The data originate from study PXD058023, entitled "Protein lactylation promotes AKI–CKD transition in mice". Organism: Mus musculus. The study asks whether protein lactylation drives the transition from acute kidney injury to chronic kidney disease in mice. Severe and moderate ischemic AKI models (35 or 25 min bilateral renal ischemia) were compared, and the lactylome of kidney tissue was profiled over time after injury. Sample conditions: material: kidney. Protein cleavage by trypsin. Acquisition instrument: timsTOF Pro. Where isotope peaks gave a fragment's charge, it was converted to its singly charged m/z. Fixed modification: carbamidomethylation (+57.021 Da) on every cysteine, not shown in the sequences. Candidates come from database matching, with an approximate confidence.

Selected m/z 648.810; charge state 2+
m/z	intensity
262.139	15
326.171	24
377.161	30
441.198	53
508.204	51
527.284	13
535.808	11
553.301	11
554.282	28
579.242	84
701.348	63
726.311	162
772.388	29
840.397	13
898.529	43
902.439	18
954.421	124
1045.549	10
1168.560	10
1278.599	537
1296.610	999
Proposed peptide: QK[hydroxyisobutyryl]DIFAMDDK
Confidence: 90%
Calculated mass: 1295.6068 Da | Intensity explained: 73% | Backbone bonds with an ion: 7 of 9 | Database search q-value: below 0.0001 | Precursor neutral mass: 1295.605 Da | Residues the ladder does not order: D3-I4, D9-K10
Marked peaks:
mz,ion
262.139,y2
326.171,b2-NH3
377.161,y3
441.198,b3-NH3
508.204,y4
553.301,b4-H2O
554.282,b4-NH3
579.242,y5
701.348,b5-NH3
726.311,y6
772.388,b6-NH3
902.439,b7-H2O
954.421,y8
1168.560,y9
1296.610,precursor